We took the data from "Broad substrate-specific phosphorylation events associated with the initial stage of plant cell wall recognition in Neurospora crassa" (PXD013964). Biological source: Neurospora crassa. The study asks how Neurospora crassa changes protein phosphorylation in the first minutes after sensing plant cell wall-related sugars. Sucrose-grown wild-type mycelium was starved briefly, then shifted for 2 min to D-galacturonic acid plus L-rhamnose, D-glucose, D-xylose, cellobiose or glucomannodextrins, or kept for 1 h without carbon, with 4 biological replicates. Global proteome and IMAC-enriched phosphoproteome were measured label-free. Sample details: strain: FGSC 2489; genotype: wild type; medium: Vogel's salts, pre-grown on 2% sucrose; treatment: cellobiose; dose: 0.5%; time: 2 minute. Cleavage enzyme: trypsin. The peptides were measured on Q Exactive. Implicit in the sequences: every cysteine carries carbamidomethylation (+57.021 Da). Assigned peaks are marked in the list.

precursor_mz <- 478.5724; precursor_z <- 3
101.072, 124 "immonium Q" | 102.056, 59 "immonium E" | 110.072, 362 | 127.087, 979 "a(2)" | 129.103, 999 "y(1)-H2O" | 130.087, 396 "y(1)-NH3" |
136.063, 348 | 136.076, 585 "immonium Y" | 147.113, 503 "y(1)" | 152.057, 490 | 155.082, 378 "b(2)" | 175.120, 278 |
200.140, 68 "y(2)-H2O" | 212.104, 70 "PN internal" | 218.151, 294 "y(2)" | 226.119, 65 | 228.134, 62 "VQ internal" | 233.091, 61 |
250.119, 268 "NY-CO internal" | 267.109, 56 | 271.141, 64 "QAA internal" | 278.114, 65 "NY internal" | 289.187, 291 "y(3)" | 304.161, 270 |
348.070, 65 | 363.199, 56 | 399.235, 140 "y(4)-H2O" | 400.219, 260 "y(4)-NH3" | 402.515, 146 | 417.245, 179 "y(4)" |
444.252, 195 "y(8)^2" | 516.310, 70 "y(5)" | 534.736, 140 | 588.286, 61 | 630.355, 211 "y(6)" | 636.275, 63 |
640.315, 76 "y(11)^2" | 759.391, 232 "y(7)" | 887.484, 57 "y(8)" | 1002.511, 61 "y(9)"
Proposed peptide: GPNYDKENVQAAK
Est. probability: 99%
Other contenders: none
Modifications: none; Chemical formula: C61H96N18O22; Calculated mass: 1432.6947 Da; Precursor mass error: +0.5 ppm; Cleavages seen: 10 of 12; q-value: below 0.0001; Protein's organism: Neurospora crassa